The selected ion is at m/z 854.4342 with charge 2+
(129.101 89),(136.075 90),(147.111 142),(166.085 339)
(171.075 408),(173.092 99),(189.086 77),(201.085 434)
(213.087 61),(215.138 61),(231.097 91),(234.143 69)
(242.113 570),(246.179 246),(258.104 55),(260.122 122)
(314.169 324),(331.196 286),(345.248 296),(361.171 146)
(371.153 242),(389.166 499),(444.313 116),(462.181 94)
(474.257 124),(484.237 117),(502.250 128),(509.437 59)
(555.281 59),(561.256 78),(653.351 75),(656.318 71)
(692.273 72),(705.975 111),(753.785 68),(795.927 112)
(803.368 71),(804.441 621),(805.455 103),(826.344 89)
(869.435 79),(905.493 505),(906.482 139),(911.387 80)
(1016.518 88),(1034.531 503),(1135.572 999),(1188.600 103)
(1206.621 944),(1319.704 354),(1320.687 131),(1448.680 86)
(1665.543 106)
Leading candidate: STAELATETGSTDVVVK - very high, 99%
Modifications: none | Share of listed intensity explained: 78% | Precursor neutral mass: 1706.854 Da | Order taken from the database: S1-T2, G10-D13
Assigned peaks: y1 (147.111), y2 (246.179), y3 (345.248), y4 (444.313), y8 (804.441), y9 (905.493), y10 (1034.531), y11 (1135.572), y12 (1206.621), y13 (1319.704), b2 (189.086), b3 (260.122), b4 (389.166), b5 (502.250), b8 (803.368), y1-H2O (129.101), y10-H2O (1016.518), y12-H2O (1188.600), b2-H2O (171.075), b3-H2O (242.113), b4-H2O (371.153), b5-H2O (484.237), b6-H2O (555.281), b7-H2O (656.318), a4 (361.171), a5 (474.257), int(TA) (173.092), int(AE) (201.085), int(TE-H2O) (213.087), int(TE) (231.097), int(AEL) (314.169)

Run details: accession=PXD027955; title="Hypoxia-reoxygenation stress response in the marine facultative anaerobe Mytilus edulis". Taxonomy: Mytilus edulis. Recorded for this sample: material: digestive gland mitochondria; extract: phosphoprotein enrichment; treatment: normoxic control. Digest: trypsin. What were the spectra measured on? Q Exactive.